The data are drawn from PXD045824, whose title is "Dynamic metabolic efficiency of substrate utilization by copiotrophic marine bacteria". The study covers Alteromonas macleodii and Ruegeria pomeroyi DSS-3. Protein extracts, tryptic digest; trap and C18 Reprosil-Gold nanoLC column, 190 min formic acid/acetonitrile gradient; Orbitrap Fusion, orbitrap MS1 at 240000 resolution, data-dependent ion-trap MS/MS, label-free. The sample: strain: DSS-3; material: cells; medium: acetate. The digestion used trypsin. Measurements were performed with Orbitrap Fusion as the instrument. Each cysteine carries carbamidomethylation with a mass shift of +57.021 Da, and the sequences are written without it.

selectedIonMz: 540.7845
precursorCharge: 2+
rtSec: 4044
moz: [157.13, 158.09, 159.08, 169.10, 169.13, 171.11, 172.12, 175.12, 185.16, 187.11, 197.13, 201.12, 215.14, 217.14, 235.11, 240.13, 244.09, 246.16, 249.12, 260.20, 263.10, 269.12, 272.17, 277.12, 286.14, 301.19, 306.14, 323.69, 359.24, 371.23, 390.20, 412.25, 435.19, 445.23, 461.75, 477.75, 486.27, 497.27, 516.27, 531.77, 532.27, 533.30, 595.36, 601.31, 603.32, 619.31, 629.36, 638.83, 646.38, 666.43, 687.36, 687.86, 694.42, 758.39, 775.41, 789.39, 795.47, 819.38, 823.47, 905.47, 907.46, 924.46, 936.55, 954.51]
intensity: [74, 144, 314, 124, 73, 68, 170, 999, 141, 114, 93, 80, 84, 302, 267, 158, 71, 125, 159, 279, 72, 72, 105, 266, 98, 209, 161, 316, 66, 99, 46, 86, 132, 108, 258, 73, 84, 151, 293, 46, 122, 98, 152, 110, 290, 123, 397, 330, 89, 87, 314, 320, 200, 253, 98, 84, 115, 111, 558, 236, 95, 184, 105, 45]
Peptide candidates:
- SAFELAMRR | 0.99
Intensity explained: 44%
Taxon: Ruegeria pomeroyi
Measured neutral mass: 1079.554 Da
Labelled peaks:
158.09	y1-NH3
159.08	b2
175.12	y1
249.12	int. FE-CO
277.12	int. FE
306.14	b3
323.69	y5++
390.20	int. FEL
435.19	b4
445.23	y3-NH3
461.75	y7++
497.27	y8++
516.27	y4-NH3
531.77	precursor-H2O++
532.27	precursor-NH3++
533.30	y4
601.31	b6-H2O
619.31	b6
629.36	y5-NH3
646.38	y5
758.39	y6-NH3
775.41	y6
905.47	y7-NH3